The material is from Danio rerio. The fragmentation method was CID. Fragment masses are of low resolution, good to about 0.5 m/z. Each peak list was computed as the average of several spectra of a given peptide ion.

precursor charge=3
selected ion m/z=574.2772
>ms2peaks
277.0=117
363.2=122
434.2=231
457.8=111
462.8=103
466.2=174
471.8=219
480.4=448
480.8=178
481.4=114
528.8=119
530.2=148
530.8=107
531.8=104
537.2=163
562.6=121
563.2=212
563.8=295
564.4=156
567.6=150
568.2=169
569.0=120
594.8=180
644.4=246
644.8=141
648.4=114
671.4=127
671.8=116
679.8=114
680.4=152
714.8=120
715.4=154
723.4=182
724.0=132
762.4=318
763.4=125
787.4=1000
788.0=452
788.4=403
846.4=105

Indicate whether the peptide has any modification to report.
Yes. Modification(s): oxidation on M6.

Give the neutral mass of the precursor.
A neutral mass of 1719.810 Da follows from (m/z − 1.00728) × 3.

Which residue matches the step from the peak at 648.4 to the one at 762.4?
The gap amounts to 114.0; the matching residue is asparagine (N) at residue mass 114.0.

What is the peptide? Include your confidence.
AREEVM(ox)NLNDVASKE
Certainty: 0.99

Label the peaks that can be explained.
b14^2 at 787.4 | b8^2 at 480.4 | y7 at 762.4 | b11^2 at 644.4 | y4 at 434.2 | b13^2 at 723.4 | b10^2 at 594.8 | b9^2 at 537.2 | y7+i at 763.4 | y3 at 363.2 | y6 at 648.4 | b12^2 at 679.8 | b7 at 846.4